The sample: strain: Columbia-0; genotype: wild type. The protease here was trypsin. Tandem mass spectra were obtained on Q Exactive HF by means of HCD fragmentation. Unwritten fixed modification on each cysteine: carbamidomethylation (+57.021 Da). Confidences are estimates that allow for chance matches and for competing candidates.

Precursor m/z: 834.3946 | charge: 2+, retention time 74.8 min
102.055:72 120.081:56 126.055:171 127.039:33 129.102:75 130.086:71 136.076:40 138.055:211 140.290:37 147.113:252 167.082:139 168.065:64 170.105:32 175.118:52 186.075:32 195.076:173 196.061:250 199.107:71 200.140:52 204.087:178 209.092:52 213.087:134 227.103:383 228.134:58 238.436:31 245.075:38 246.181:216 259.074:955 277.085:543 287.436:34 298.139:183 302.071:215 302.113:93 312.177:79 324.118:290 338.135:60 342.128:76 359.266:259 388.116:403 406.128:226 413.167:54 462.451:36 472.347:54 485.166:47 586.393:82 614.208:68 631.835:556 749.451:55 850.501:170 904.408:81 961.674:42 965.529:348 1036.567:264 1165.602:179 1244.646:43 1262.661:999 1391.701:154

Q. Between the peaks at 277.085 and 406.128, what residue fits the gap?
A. Spacing 129.043 -> glutamate (E), residue mass 129.043.

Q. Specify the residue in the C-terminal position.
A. Lysine, symbol K.

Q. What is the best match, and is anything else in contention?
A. EM[+15.9949]EPEADTYNIIVK [secure]

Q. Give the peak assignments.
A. 102.055 a1; 129.102 y1-H2O; 130.086 y1-NH3; 136.076 Imm-Y; 147.113 y1; 199.107 int EP-CO; 200.140 int NI-CO; 209.092 int EP-H2O; 213.087 b2-CH4SO; 227.103 int EP; 228.134 int NI; 246.181 y2; 259.074 b2-H2O; 277.085 b2; 298.139 int PEA; 342.128 b3-CH4SO; 359.266 y3; 388.116 b3-H2O; 406.128 b3; 413.167 int PEAD; 472.347 y4; 485.166 b4-H2O; 586.393 y5; 614.208 b5-H2O; 631.835 y11^2; 749.451 y6; 850.501 y7; 965.529 y8; 1036.567 y9; 1165.602 y10; 1244.646 y11-H2O; 1262.661 y11; 1391.701 y12

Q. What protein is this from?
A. Pentatricopeptide repeat-containing protein At5g12100, mitochondrial (At5g12100, Q9FMQ1), residues 730 to 743; it is shared, with other genes numbering 2.

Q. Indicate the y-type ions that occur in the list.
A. y1, y2, y3, y4, y5, y6, y7, y8, y9, y10, y11 and y12.